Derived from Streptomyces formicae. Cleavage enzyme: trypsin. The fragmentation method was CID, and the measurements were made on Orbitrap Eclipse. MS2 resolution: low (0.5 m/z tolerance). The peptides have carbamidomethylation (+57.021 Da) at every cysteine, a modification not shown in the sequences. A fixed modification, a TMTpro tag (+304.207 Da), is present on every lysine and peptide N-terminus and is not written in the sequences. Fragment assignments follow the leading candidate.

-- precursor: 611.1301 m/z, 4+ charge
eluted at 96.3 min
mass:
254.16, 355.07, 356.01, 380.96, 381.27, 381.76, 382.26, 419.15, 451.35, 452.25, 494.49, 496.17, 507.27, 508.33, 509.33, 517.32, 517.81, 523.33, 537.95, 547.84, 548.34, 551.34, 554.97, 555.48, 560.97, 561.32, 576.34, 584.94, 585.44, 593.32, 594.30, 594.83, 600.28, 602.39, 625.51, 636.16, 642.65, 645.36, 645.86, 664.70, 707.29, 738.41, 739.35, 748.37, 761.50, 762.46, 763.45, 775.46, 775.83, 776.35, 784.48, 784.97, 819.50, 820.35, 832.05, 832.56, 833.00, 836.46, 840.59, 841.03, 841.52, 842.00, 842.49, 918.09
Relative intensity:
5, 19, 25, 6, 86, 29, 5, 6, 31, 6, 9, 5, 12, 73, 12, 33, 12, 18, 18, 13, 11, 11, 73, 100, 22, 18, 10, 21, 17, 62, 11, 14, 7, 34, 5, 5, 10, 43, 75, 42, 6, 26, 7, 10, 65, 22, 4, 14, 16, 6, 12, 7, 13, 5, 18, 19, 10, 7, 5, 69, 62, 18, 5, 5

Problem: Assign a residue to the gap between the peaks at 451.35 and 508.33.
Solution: With a residue mass of 57.02, glycine (G) matches the gap of 56.98.

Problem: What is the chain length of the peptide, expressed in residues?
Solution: Residue count: 15.

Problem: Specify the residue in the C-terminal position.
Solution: Lysine, symbol K.

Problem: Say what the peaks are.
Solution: 451.35 y1 | 508.33 y2 | 761.50 y5 | 381.27 y5^2+ | 602.39 y9^2+ | 738.41 y12^2+ | 784.48 b9^2+ | 841.03 b10^2+ | 918.09 b12^2+ | 775.46 b9-18^2+ | 832.05 b10-18^2+ | 840.59 a2 | 452.25 y1 isotope | 509.33 y2 isotope | 762.46 y5 isotope

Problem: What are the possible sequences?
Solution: MKVSALLESLPGVGK (confidence 0.99)

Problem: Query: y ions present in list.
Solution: y1, y2, y5, y9 and y12.

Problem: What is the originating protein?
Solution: Integration host factor (KY5_1263c, A0A291Q3H5), residues 55 to 69 (shared; other genes: 1).

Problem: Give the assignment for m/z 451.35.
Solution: Peak m/z 451.35 -> y1: the last residue (K), charge 1+.

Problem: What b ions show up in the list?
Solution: b9, b10 and b12.